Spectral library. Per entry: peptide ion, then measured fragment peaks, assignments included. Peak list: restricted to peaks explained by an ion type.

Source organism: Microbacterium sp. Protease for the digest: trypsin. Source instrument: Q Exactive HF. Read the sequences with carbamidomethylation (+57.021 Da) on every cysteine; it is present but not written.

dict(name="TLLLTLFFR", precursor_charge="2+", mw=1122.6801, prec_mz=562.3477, mz=[86.097, 120.081, 175.120, 187.144, 215.140, 683.389, 796.483], intensity=[46, 9, 7, 100, 61, 33, 41], label=["imm(L/I)", "imm(F)", "y1", "a2", "b2", "y5", "y6"])
Probability correct: 0.99

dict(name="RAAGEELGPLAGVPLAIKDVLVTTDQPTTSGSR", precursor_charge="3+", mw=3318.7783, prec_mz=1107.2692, mz=[242.187, 244.128, 282.181, 328.187, 357.213, 395.266, 406.199, 456.280, 485.251, 523.361, 561.799, 614.292, 638.388, 705.353, 727.376, 784.399, 816.389, 833.409, 930.024, 930.527, 948.438, 994.530, 1049.486, 1065.572, 1122.592, 1150.536, 1193.659, 1221.659, 1249.601, 1362.689, 1431.798, 1461.755, 1502.851, 1558.784, 1576.784, 1615.924, 1704.886, 1817.949, 2099.130], intensity=[4, 3, 38, 2, 2, 10, 3, 6, 2, 7, 3, 9, 3, 30, 10, 9, 6, 40, 4, 7, 19, 7, 27, 19, 23, 72, 21, 100, 59, 37, 11, 17, 16, 3, 38, 25, 17, 8, 8], label=["IK internal", "KD internal", "PLA internal", "DVL internal", "IKD internal", "PLAI internal", "y4", "IKDV internal", "b5", "PLAIK internal", "b12^2", "b6", "PLAIKD internal", "y7", "b7", "b8", "y8-17", "y8", "b19^2", "b19^2 isotope", "y9", "b10", "y10", "b11", "b12", "y11", "a13", "b13", "y12", "y13", "b15", "y14", "b16", "y15-18", "y15", "b17", "y16", "y17", "y20"])
Probability correct: 0.99

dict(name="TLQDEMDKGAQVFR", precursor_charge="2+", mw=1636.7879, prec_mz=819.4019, mz=[120.081, 158.092, 175.120, 187.144, 215.139, 242.150, 244.092, 305.160, 322.187, 343.197, 373.136, 421.256, 458.225, 549.314, 587.272, 620.353, 677.373, 703.333, 712.337, 805.469, 833.337, 920.501, 1051.537, 1162.570, 1180.583, 1217.561, 1277.600, 1278.572, 1295.604, 1405.642, 1406.633, 1423.655], intensity=[2, 2, 21, 100, 28, 3, 19, 2, 12, 8, 11, 6, 9, 10, 6, 9, 45, 3, 2, 43, 4, 31, 32, 2, 19, 2, 2, 3, 46, 4, 9, 18], label=["imm(F)", "y1-17", "y1", "a2", "b2", "LQ internal", "QD internal", "y2-17", "y2", "b3", "QDE internal", "y3", "b4", "y4", "b5", "y5", "y6", "y12-18^2", "y12^2", "y7", "b7", "y8", "y9", "y10-18", "y10", "b11", "y11-18", "y11-17", "y11", "y12-18", "y12-17", "y12"])
Probability correct: 0.99

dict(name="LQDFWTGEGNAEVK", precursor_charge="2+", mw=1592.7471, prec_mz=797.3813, mz=[120.081, 129.102, 130.087, 147.113, 159.078, 159.092, 214.155, 225.123, 235.107, 242.150, 244.092, 246.181, 263.102, 334.155, 340.150, 345.154, 357.175, 375.224, 391.160, 446.258, 449.181, 476.250, 487.219, 504.244, 560.303, 617.325, 746.369, 791.373, 803.389, 886.430, 904.436, 1072.501, 1090.516, 1237.581, 1352.612, 1463.632], intensity=[16, 26, 13, 24, 3, 46, 4, 29, 7, 79, 34, 21, 4, 7, 10, 4, 81, 7, 13, 9, 8, 21, 3, 11, 4, 31, 10, 4, 74, 7, 100, 4, 79, 32, 83, 4], label=["imm(F)", "y1-18", "y1-17", "y1", "TG internal", "imm(W)", "a2", "b2-17", "DF-28 internal", "b2", "QD internal", "y2", "DF internal", "FW internal", "b3-17", "WTG internal", "b3", "y3", "QDF internal", "y4", "DFW internal", "a4", "b4-17", "b4", "y5", "y6", "y7", "b6", "y8", "y9-18", "y9", "y10-18", "y10", "y11", "y12", "y13-17"])
Probability correct: 0.99